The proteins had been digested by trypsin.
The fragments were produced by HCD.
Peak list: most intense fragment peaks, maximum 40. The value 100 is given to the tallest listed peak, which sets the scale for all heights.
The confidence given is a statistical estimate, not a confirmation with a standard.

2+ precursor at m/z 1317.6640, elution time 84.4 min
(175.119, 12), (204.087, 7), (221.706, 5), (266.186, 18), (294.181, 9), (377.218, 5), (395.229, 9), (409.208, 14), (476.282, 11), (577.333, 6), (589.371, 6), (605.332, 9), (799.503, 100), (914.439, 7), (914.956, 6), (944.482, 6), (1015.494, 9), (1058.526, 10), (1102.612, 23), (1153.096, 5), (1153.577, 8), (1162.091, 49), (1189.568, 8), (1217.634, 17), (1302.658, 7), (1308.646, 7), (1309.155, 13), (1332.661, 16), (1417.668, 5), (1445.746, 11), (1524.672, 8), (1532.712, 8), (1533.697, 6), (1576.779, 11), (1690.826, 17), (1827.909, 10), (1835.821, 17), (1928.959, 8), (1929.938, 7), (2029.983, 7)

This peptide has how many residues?
It has 24 residues.

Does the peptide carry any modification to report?
Reportable modification: yes; cyclisation to pyroglutamate on the N-terminus.

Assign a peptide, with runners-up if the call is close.
1. [-17.0265]-QSLPPVTTHNMIDDSTDPILSTIR | 99%

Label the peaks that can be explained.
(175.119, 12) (y1), (204.087, 7) (none), (221.706, 5) (none), (266.186, 18) (none), (294.181, 9) (PPV internal), (377.218, 5) (none), (395.229, 9) (SLPP internal), (409.208, 14) (b4), (476.282, 11) (y4), (577.333, 6) (a6), (589.371, 6) (y5), (605.332, 9) (b6), (799.503, 100) (y7), (914.439, 7) (y16^2), (914.956, 6) (none), (944.482, 6) (b9), (1015.494, 9) (y18^2), (1058.526, 10) (b10), (1102.612, 23) (y10), (1153.096, 5) (none), (1153.577, 8) (y21-NH3^2), (1162.091, 49) (y21^2), (1189.568, 8) (b11), (1217.634, 17) (y11), (1302.658, 7) (b12), (1308.646, 7) (prec-H2O^2), (1309.155, 13) (prec-NH3^2), (1332.661, 16) (y12), (1417.668, 5) (b13), (1445.746, 11) (y13), (1524.672, 8) (none), (1532.712, 8) (b14), (1533.697, 6) (none), (1576.779, 11) (y14), (1690.826, 17) (y15), (1827.909, 10) (y16), (1835.821, 17) (b17), (1928.959, 8) (y17), (1929.938, 7) (none), (2029.983, 7) (y18)

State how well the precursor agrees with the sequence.
The calculated m/z is 1317.6576, so the error is +4.8 ppm.